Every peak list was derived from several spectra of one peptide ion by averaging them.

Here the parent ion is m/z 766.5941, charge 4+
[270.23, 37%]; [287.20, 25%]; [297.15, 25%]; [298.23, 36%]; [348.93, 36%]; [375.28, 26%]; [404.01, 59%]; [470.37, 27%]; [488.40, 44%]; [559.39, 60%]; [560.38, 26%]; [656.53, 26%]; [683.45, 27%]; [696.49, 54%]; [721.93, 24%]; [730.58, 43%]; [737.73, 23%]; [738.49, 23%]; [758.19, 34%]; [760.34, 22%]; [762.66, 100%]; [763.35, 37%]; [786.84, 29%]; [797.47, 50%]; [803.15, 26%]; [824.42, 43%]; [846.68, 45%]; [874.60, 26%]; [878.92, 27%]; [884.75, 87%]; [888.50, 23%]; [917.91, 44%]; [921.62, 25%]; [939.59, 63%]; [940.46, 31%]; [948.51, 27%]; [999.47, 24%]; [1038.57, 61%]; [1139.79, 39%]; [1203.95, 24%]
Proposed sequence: Q[-17.0265]WVNM[+15.9949]QDDYHC[+57.0215]IYC[+57.0215]IVDQHAITVR
Reliability: almost certain
PTMs: cyclisation to pyroglutamate on Q1, oxidation on M5, carbamidomethylation on C11 and carbamidomethylation on C14
Formula: C133H195N37O41S3
Monoisotopic mass: 3062.3473 Da
Bonds covered: 15 of 23
Protein match: Tryptophan--tRNA ligase (trpS, P00954)
Residues the ladder does not order: Q1-W2, V3-M5, Y9-H10, C11-I12, C14-I15, T22-R24
Peak assignments:
375.28  y3+
488.40  y4+
559.39  y5+
696.49  y6+
348.93  y6++
824.42  y7+
939.59  y8+
1038.57  y9+
656.53  y11++
737.73  y12++
874.60  y14++
683.45  y16+++
721.93  y17+++
1139.79  y18++
760.34  y18+++
1203.95  y19++
803.15  y19+++
298.23  b2+
921.62  y8-H2O+
999.47  b8-NH3+
270.23  a2+
470.37  y4-H2O+ or y8++
560.38  y5+ 13C
940.46  y8+ 13C

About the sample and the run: Organism of origin: Escherichia coli. Fragmentation mode: HCD. Fragment m/z values are accurate only to about 0.5.